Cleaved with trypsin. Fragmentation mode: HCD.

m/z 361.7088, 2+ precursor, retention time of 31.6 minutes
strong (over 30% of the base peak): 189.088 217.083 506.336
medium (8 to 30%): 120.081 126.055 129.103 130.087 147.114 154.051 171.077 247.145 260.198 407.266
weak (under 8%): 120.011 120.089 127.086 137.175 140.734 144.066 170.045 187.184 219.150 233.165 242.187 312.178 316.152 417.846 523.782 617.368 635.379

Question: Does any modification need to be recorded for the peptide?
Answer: No modifications to list.

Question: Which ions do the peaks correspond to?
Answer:
y4	506.34
a2	189.09
b2	217.08
y2	260.20
y3	407.27
y1	147.11
internal VF	247.15
y1-H2O	129.10
F immonium	120.08
y1-NH3	130.09
b3	316.15
internal VF-CO	219.15
y5-H2O	617.37
y2-H2O	242.19
y5	635.38

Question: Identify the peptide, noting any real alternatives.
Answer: SEVFLK (confidence 99%)